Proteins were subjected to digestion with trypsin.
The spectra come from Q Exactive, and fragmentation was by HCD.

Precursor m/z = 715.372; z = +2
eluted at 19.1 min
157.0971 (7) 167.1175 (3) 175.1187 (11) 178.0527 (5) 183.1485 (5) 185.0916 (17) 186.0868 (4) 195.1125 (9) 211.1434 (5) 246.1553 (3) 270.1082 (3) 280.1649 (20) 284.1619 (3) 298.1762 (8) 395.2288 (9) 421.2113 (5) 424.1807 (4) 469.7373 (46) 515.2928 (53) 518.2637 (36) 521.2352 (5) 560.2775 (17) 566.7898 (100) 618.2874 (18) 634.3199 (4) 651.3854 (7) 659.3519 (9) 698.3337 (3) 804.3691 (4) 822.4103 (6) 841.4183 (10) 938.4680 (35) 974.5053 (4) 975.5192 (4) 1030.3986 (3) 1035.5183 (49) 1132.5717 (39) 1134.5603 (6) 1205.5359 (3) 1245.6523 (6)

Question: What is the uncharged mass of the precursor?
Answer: 1428.729 Da, calculated as (m/z − 1.00728) × 2.

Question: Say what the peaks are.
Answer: y1 at 175.1187 | y2 at 246.1553 | y5 at 515.2928 | y8 at 841.4183 | y8++ at 421.2113 | y9 at 938.4680 | y9++ at 469.7373 | y10 at 1035.5183 | y10++ at 518.2637 | y11 at 1132.5717 | y11++ at 566.7898 | y12 at 1245.6523 | b2 at 185.0916 | b3 at 298.1762 | b4 at 395.2288 | b3-H2O at 280.1649 | a2 at 157.0971 | int. PP-CO at 167.1175 | int. PL-CO at 183.1485 | int. PP at 195.1125 | int. PL at 211.1434 | int. PPND at 424.1807 | int. PPPND at 521.2352 | int. PPPPND at 618.2874

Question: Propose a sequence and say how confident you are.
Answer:
  SPLPPPPNDPATAR (99%)

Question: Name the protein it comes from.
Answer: Uncharacterized protein At1g03900-like (LOC104246390, A0A1U7YNV0, Nicotiana sylvestris), residues 215 to 228; number of other genes with the same peptide: 2.

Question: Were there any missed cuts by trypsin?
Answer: Zero.

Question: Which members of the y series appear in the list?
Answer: y1, y2, y5, y8, y9, y10, y11 and y12.

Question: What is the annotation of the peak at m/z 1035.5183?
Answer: The ion y10 accounts for m/z 1035.5183: the last 10 residues (PPPNDPATAR), charge 1+.